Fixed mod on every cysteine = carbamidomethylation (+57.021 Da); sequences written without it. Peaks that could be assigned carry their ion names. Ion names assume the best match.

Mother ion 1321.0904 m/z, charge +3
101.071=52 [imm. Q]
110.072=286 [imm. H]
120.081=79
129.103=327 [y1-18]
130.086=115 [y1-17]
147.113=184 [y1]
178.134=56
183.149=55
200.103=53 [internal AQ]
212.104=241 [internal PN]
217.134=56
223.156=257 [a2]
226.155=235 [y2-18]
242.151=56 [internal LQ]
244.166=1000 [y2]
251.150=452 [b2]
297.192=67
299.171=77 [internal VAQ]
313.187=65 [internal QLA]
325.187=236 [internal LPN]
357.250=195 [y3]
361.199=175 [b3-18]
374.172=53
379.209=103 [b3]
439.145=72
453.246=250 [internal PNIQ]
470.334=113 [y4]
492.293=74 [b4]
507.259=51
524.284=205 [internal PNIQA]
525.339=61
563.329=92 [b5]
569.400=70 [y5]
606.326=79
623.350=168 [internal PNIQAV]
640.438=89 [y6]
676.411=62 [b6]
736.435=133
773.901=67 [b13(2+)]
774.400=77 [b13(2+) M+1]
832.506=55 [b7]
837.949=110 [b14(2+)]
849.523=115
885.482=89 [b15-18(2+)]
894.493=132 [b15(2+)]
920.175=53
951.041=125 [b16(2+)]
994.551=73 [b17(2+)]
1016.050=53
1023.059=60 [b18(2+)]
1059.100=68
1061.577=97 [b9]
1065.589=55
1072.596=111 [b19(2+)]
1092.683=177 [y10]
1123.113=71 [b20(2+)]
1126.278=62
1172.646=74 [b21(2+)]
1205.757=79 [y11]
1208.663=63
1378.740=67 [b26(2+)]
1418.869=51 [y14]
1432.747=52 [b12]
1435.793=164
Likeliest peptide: HLQLAIRNDEELNKLLSGVTVAQGGVLPNIQAVLLPK (almost certain, 99%)
Mods: none; Formula: C177H302N50O52; Calculated mass: 3960.2524 Da; Residues whose order the peaks leave open: H1-L2, N8-D9, E10-L12, A22-Q23, G24-V26, P28-Q31

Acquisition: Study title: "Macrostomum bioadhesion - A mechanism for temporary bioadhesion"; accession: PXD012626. Sample: Macrostomum lignano. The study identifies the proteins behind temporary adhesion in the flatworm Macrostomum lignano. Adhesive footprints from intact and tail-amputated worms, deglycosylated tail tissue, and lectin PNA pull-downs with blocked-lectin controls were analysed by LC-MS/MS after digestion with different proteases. Sample conditions: strain: DV1. Proteolysis was carried out with trypsin. The instrument was Q Exactive, and the fragmentation method was HCD.